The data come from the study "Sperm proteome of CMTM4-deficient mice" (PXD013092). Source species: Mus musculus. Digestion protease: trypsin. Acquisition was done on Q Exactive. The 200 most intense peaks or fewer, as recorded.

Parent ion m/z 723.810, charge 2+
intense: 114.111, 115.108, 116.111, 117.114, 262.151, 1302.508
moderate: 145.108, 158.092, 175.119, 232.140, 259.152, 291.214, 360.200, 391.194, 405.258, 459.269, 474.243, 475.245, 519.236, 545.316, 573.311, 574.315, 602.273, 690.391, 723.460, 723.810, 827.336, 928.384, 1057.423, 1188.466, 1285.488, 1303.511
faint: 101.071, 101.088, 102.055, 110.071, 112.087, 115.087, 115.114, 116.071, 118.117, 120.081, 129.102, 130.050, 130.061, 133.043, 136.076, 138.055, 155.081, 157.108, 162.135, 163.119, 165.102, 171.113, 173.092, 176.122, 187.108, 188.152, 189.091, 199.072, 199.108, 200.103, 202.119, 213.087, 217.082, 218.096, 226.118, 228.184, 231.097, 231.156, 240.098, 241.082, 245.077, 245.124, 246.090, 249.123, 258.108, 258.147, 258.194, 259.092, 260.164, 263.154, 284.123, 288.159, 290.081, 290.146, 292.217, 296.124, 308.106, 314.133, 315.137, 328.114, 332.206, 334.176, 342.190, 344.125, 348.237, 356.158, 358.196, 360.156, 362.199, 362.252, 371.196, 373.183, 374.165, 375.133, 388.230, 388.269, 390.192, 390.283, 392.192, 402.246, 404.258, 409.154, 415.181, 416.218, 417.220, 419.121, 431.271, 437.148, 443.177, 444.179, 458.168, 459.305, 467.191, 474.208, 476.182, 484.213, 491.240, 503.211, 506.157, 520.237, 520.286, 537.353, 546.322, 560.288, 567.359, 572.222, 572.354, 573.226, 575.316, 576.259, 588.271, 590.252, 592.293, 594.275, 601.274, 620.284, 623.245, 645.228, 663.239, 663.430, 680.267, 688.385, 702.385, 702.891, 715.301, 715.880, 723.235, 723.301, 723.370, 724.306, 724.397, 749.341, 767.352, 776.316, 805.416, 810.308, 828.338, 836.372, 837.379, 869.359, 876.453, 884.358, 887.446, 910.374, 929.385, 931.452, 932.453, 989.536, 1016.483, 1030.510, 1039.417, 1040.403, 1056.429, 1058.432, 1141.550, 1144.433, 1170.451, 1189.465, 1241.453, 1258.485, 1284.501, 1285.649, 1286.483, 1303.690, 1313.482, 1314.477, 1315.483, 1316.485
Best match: (itraq4)-NMETFC(cam)EESR [firm]
Formula: C55[13C]3H91N16[15N]O22S2
Bond coverage: 8 of 9
Species: Mus musculus
Precursor neutral mass: 1445.605 Da
Order not fixed by the main ion series: C6-E7
Labelled peaks:
  175.119 y1+
  262.151 y2+
  391.194 y3+
  680.267 y5+
  827.336 y6+
  928.384 y7+
  1057.423 y8+
  1188.466 y9+
  259.152 b1+
  390.192 b2+
  519.236 b3+
  620.284 b4+
  767.352 b5+
  1056.429 b7+
  157.108 y1-H2O+
  158.092 y1-NH3+
  245.124 y2-NH3+
  373.183 y3-H2O+
  374.165 y3-NH3+
  503.211 y4-NH3+
  663.239 y5-NH3+
  810.308 y6-NH3+
  910.374 y7-H2O+
  1040.403 y8-NH3+
  1170.451 y9-H2O+
  602.273 b4-H2O+
  749.341 b5-H2O+
  231.156 a1+
  362.199 a2+
  491.240 a3+
  715.301 parent-NH3++
  723.810 parent++
  409.154 TFC(cam) internal
  419.121 C(cam)EE internal
  437.148 FC(cam)E internal
  506.157 C(cam)EES internal
  102.055 E immonium
  112.087 R-NH3 immonium
  120.081 F immonium
  133.043 C(cam) immonium
  145.108 intact tag
  114.111 tag reporter
  115.108 tag reporter
  115.114 tag reporter
  116.111 tag reporter
  117.114 tag reporter
  118.117 tag reporter isotope
  176.122 y1+ isotope
  263.154 y2+ isotope
  520.237 b3+ isotope
  724.306 parent++ isotope
  828.338 y6+ isotope
  929.385 y7+ isotope
  1058.432 y8+ isotope
  1189.465 y9+ isotope